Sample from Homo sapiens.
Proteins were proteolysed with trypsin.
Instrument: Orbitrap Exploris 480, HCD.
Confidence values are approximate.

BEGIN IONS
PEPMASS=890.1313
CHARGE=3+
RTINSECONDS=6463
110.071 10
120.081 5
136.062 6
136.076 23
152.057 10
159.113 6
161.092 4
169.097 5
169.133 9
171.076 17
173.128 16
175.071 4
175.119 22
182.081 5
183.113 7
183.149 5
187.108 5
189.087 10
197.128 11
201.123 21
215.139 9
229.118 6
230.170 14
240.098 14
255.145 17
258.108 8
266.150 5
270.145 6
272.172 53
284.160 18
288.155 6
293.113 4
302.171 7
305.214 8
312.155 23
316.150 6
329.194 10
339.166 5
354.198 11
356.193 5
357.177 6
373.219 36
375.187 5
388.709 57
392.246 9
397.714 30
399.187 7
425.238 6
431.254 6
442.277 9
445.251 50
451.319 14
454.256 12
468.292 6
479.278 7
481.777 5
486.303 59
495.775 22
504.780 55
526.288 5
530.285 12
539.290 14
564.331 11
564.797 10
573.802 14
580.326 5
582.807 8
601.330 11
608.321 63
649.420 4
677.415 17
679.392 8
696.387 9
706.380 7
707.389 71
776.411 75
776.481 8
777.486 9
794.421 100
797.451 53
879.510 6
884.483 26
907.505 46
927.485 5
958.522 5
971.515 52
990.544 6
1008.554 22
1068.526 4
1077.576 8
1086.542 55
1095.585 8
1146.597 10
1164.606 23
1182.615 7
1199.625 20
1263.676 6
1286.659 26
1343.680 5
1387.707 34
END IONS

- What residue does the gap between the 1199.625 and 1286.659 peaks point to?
  They sit 87.034 apart, and that matches serine (S) (residue mass 87.032).

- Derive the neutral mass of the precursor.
  The value is 2667.372 Da, the product of (m/z − 1.00728) and 3.

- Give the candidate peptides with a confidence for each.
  {"[+304.2071]-SSEVSLTSSVTSLDSSPVDLTPR": 0.99}

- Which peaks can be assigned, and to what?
  int(VS-CO) 159.113
int(TS-CO) 161.092
int(VS-H2O) 169.097
int(PV-CO) 169.133
int(TS-H2O) 171.076
int(SL-CO) 173.128
int(SS) 175.071
y1 175.119
int(SL-H2O) 183.113
int(VS) 187.108
int(TS) 189.087
int(PV) 197.128
int(SL) 201.123
int(LT) 215.139
int(EV) 229.118
y2-NH3 255.145
int(SPV-H2O) 266.150
int(SVT-H2O) 270.145
y2 272.172
int(SPV) 284.160
int(SVT) 288.155
int(SLT) 302.171
cleaved tag 305.214
int(PVD) 312.155
int(SEV) 316.150
y3-NH3 356.193
y3 373.219
int(TSSV) 375.187
b1 392.246
int(SPVD) 399.187
int(PVDL) 425.238
y4-H2O 468.292
b2 479.278
y4 486.303
int(PVDLT) 526.288
a3 580.326
y5 601.330
b3 608.321
a4 679.392
b4 707.389
b5-H2O 776.411
b5 794.421
y7 797.451
a6 879.510
y8 884.483
b6 907.505
y9 971.515
b7-H2O 990.544
b7 1008.554
y10-H2O 1068.526
b8-H2O 1077.576
y10 1086.542
b8 1095.585
b9-H2O 1164.606
b9 1182.615
y11 1199.625
b10-H2O 1263.676
y12 1286.659
y13 1387.707

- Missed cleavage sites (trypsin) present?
  Missed sites: 0.

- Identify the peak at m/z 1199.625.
  The m/z 1199.625 peak is y11, meaning the last 11 residues (LDSSPVDLTPR), charge 1+.

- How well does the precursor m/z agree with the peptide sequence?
  m/z (calc) = 890.1331; error = -2.0 ppm.

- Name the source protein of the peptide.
  5'-AMP-activated protein kinase catalytic subunit alpha-1 (PRKAA1, Q13131), residues 516 to 538.